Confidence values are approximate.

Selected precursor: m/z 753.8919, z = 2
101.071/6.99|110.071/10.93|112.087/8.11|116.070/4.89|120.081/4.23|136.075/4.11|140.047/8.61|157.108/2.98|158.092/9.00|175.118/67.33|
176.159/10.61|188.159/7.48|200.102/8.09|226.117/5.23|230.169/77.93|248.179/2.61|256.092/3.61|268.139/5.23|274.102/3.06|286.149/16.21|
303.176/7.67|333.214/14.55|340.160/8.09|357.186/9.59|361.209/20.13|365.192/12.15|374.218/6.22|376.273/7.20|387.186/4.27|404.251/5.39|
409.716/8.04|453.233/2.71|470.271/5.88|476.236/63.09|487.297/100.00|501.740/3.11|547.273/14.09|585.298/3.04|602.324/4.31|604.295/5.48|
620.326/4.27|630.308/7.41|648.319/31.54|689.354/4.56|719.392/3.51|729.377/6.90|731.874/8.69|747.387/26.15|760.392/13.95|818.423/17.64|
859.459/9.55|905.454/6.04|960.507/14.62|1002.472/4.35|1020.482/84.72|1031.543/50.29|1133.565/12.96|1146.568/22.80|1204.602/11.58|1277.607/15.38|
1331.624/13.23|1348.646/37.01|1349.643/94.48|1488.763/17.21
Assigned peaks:
* 101.071 = imm Q
* 112.087 = imm R-NH3
* 157.108 = y1-H2O
* 158.092 = y1-NH3
* 175.118 = y1
* 200.102 = int AQ
* 230.169 = intact tag
* 256.092 = int ASD-H2O
* 274.102 = int ASD
* 286.149 = y2-NH3
* 303.176 = y2
* 333.214 = a1
* 357.186 = y3-NH3
* 361.209 = b1
* 387.186 = int DATV
* 470.271 = y4-NH3
* 476.236 = b2
* 487.297 = y4
* 547.273 = b3
* 585.298 = y5-NH3
* 602.324 = y5
* 620.326 = a4
* 630.308 = b4-H2O
* 648.319 = b4
* 689.354 = y6
* 719.392 = a5
* 729.377 = b5-H2O
* 747.387 = b5
* 760.392 = y7
* 818.423 = b6
* 859.459 = y8
* 905.454 = b7
* 960.507 = y9
* 1002.472 = b8-H2O
* 1020.482 = b8
* 1031.543 = y10
* 1133.565 = b9
* 1146.568 = y11
* 1204.602 = b10
Suggested sequence: (tmt)-MDATVASDIAQR
Confidence in the match: 0.99
Elemental formula: C59[13C]4H108N17[15N]O22S; Monoisotopic mass: 1505.7711 Da; Precursor error: -1.2 ppm; Explained intensity: 72%; Protein match: Protein disulfide-isomerase (NEMVEDRAFT_v1g193399, A7STM8)

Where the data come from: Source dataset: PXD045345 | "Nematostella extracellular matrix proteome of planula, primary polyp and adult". Organism: Nematostella vectensis. Experimental condition: material: decellularized mesoglea (extracellular matrix). Protein cleavage by trypsin. Note that the instrument was Q Exactive.